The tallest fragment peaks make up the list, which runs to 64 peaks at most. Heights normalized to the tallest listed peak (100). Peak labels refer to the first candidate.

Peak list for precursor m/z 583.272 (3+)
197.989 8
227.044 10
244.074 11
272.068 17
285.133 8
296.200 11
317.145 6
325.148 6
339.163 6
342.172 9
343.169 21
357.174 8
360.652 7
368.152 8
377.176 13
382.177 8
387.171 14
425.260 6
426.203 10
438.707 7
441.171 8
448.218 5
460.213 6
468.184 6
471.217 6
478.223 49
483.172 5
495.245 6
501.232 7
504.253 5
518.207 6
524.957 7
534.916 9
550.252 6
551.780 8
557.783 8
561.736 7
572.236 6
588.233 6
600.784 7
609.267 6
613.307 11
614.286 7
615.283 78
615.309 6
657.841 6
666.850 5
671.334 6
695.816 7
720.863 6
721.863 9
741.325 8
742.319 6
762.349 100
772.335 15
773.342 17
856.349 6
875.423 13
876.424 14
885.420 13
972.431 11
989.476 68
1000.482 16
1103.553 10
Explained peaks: b2-H2O at 272.07, int FH at 285.13, int ELN-H2O at 339.16, int ELN at 357.17, y3 at 377.18, int HTSD at 441.17, y4-H2O at 460.21, y4 at 478.22, y8++ at 495.25, y9++ at 551.78, y5 at 615.28, y12-H2O++ at 720.86, b6-H2O at 741.33, y6 at 762.35, b7-NH3 at 856.35, y7 at 875.42, y7 isotope at 876.42, y8 at 989.48
Sequence: EC(cam)ELNINIFHTSDR - 99%
Mods: carbamidomethylation on C2
Formula: C73H114N22O26S
Monoisotopic mass: 1746.7995 Da
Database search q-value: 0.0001
Protein: SUEL-type lectin domain-containing protein (LOC116040851, A0A8D0CRE0)

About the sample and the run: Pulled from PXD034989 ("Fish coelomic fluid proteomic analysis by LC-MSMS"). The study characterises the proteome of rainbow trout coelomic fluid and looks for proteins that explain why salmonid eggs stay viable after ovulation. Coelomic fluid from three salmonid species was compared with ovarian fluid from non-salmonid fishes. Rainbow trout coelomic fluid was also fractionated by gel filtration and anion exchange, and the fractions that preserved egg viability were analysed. Proteins were subjected to digestion with trypsin. Instrument | timsTOF Pro.